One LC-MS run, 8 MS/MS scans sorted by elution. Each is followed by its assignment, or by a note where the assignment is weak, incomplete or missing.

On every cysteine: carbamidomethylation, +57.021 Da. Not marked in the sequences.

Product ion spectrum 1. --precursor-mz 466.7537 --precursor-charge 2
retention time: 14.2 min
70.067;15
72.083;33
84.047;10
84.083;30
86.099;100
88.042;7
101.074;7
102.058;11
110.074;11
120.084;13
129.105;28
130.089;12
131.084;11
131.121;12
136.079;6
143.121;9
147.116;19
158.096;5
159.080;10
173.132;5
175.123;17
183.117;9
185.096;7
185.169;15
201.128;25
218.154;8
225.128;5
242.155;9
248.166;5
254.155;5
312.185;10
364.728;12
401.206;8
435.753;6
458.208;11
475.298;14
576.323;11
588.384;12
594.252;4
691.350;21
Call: IQDCLRK, 60%
Fragment assignments:
ion	m/z
imm(L/I)	86.099
y5	691.350
y4	576.323
y6-18^2	401.206

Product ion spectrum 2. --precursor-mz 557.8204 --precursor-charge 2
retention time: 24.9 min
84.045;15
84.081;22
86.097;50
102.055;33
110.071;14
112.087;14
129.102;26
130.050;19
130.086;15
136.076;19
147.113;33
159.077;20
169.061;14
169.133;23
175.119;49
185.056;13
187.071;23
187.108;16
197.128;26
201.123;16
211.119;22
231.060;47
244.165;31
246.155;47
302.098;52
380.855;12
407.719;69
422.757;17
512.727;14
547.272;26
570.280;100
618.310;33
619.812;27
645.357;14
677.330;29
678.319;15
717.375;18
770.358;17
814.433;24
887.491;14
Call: ARELAVATGAR, 90%
Fragment assignments:
ion	m/z
imm(L/I)	86.097
y1	175.119
y2	246.155
imm(E)	102.055
b2-17	211.119
imm(E-18)	84.045
y7	645.357
imm(R-17)	112.087
y9	887.491

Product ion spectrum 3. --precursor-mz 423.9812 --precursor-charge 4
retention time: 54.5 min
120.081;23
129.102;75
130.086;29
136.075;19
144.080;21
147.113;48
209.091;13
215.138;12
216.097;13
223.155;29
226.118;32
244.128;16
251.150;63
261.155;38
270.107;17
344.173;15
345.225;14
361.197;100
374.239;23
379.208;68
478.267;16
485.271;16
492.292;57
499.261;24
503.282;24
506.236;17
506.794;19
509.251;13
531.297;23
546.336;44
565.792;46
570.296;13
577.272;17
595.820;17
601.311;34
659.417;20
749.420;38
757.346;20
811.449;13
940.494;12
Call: GRYEASQELLGSVRK, 90%
Fragment assignments:
ion	m/z
y1-18	129.102
y1	147.113
y5	546.336
y1-17	130.086
y6	659.417
imm(Y)	136.075
y9-17^2	506.794
b5	577.272
b4	506.236

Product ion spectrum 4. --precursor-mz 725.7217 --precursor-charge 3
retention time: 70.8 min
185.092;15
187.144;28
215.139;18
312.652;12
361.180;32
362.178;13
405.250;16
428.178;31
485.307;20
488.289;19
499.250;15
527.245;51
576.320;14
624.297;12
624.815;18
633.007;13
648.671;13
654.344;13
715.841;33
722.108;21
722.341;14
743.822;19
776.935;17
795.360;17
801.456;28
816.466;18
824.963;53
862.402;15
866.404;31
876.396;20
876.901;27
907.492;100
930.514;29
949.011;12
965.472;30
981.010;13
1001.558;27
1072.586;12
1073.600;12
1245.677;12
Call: PSQDVPPPITAAAGGPPHPQLK, 90%
Fragment assignments:
ion	m/z
y17^2	824.963
b5	527.245
b4	428.178
y9	930.514
y10	1001.558
y4	485.307
y7	816.466
internal PPPI	405.250
a5	499.250
b2	185.092
b6	624.297
y11	1072.586
Probably co-isolated: TTPSVVAFTADGER, charge 2, m/z 725.86; its peaks: y3 361.180, y7 795.360, y8 866.404, y9 965.472

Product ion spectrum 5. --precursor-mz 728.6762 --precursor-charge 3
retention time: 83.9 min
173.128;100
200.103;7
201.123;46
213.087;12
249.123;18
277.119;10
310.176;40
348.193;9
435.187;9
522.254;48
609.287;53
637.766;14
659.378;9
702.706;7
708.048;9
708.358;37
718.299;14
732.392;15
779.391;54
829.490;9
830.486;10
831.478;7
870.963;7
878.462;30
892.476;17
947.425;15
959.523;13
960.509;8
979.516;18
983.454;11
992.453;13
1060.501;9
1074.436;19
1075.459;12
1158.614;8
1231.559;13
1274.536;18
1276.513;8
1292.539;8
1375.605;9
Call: TVFVGHTGDCMSLAVSPDYK, 90%
Fragment assignments:
ion	m/z
a2	173.128
y7	779.391
y5	609.287
y4	522.254
b2	201.123
y2	310.176
y6	708.358
b12-18	1274.536
y9	979.516
y8	892.476
b12-18^2	637.766
y18^2	992.453
internal PD	213.087
y18-18^2	983.454
b3	348.193
b12	1292.539

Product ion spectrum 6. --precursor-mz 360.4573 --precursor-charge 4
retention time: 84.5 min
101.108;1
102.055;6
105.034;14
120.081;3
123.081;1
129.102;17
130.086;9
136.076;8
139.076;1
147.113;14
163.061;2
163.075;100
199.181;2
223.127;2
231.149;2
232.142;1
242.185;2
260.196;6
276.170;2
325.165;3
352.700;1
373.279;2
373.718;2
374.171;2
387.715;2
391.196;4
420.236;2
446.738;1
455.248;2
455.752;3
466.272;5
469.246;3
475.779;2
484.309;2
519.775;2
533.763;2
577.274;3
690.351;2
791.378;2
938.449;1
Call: KFDVGRAYELLK, 99%
Fragment assignments:
ion	m/z
y1-18	129.102
y1	147.113
y1-17	130.086
imm(Y)	136.076
y2	260.196
imm(E)	102.055
y8-18^2	466.272
b3	391.196
b8^2	469.246
imm(F)	120.081
y3	373.279
b9^2	533.763
b2	276.170
b7^2	387.715
y2-18	242.185
y4-18	484.309
b3-17	374.171
a1	101.108

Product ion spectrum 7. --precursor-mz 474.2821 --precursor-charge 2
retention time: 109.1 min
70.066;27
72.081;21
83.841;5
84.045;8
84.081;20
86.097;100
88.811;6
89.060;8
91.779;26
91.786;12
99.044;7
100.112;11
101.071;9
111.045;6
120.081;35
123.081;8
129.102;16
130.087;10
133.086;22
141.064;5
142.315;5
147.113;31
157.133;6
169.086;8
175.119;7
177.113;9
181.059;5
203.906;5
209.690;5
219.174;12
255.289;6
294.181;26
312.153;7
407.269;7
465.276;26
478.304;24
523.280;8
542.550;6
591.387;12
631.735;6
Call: QDILAIFK, 90%
Fragment assignments:
ion	m/z
imm(L/I)	86.097
imm(F)	120.081
y1	147.113
parent-18^2	465.276
y2	294.181
y4	478.304
imm(K-17)	84.081
y1-18	129.102
y5	591.387
y1-17	130.087
a1	101.071
imm(Q-17)	84.045
b5-18	523.280
y3	407.269

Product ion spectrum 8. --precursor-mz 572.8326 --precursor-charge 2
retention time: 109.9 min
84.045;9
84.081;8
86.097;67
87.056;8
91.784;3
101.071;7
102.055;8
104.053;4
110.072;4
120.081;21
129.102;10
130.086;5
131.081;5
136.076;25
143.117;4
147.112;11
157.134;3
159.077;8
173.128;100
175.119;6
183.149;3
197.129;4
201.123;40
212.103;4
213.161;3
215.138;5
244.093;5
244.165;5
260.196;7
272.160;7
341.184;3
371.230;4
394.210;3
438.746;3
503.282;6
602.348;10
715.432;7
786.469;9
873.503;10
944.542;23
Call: SIASAIVNELK, 99%
Fragment assignments:
ion	m/z
a2	173.128
imm(L/I)	86.097
b2	201.123
y9	944.542
y1	147.112
y1-18	129.102
y5	602.348
y8	873.503
imm(E-18)	84.045
y7	786.469
imm(K-17)	84.081
internal AS	159.077
imm(E)	102.055
imm(N)	87.056
y6	715.432
y2	260.196
b3	272.160
y4	503.282
a3	244.165
internal AS-28	131.081
internal NE	244.093
y1-17	130.086
y3-18	371.230
internal IV	213.161
b4-18	341.184

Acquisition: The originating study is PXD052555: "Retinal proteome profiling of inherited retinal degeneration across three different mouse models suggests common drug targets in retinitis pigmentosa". The biological source of the sample is Mus musculus. Conditions of this sample: material: retina; genotype: wild type; health: healthy; time: postnatal day 38; setting: dark rearing to postnatal day 28, then cyclic light rearing for 9 days; sex: female. Proteins were digested with trypsin. Mass spectrometer Q Exactive, fragmentation HCD.